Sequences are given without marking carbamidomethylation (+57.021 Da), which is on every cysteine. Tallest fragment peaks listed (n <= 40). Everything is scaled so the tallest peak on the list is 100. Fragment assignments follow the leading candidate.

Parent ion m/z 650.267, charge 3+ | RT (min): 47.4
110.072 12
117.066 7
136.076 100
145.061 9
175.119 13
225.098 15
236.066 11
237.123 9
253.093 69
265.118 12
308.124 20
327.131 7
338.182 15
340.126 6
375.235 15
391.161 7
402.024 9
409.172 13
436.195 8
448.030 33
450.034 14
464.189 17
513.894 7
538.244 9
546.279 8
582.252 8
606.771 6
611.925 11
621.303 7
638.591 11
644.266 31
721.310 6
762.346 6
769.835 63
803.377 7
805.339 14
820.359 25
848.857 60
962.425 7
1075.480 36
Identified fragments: y1 = 175.119 | y3 = 375.235 | y5 = 621.303 | y8 = 962.425 | y12²⁺ = 805.339 | y13²⁺ = 848.857 | y14³⁺ = 611.925 | b2 = 253.093 | b3 = 340.126 | y4-NH3²⁺ = 237.123 | a2 = 225.098 | prec-H2O³⁺ = 644.266 | imm. H = 110.072
Best match: DHSCW[+15.9949]ERPEDMDTVR (prob. 35%)
Measured neutral mass: 1947.779 Da

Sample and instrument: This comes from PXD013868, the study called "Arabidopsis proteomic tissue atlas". Organism: Arabidopsis thaliana. Sample conditions: strain: Columbia-0; genotype: wild type. Proteolysis: trypsin. Precursors were fragmented using HCD; instrument: Q Exactive HF.